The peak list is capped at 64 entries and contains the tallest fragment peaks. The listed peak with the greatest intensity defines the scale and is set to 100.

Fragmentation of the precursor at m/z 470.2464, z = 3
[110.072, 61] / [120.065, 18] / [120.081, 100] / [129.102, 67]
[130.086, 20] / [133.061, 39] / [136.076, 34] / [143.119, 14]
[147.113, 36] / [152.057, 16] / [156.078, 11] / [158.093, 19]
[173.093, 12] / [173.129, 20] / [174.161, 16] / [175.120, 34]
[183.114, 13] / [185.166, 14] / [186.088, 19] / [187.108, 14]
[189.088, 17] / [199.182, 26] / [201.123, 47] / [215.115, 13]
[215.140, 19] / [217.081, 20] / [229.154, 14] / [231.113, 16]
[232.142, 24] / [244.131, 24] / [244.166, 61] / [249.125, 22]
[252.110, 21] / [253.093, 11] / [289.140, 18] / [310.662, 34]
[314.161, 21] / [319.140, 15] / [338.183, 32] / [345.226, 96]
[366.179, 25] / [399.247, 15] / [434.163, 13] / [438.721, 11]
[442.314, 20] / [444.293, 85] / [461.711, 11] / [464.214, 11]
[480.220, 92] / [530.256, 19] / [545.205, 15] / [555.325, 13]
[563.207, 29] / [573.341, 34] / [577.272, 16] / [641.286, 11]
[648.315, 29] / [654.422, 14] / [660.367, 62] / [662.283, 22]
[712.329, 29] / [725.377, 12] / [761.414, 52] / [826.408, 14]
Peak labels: [(175.120, "y1 +R"), (232.142, "y2 +G"), (345.226, "y3 +I"), (444.293, "y4 +V"), (573.341, "y5 +E"), (660.367, "y6 +S"), (761.414, "y7 +T"), (366.179, "b3 +DIH"), (480.220, "b4 +N"), (577.272, "b5 +P"), (289.140, "b5^2"), (648.315, "b6 +A"), (158.093, "y1-NH3"), (215.115, "y2-NH3"), (555.325, "y5-H2O"), (201.123, "a2"), (338.183, "a3"), (173.093, "int. AT"), (189.088, "int. TS"), (217.081, "int. SE"), (252.110, "int. HN"), (110.072, "immonium H")]
What it could be:
* DIHNPATSEVIGR: 0.99
Elemental formula: C59H97N19O21 | Calculated monoisotopic mass: 1407.7106 Da | Intensity explained: 46% | Protein match: Methylmalonate-semialdehyde/malonate-semialdehyde dehydrogenase [acylating], mitochondrial (aldh6a1, Q6DHT4) | Residues: 48-60 | Taxon: Danio rerio | Specificity: one end was not made by the enzyme

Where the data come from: The sample material stems from Danio rerio. Experimental condition: material: gut; genotype: wild type. The proteins underwent trypsin digestion. Instrument: Orbitrap Exploris 480; fragmentation: HCD.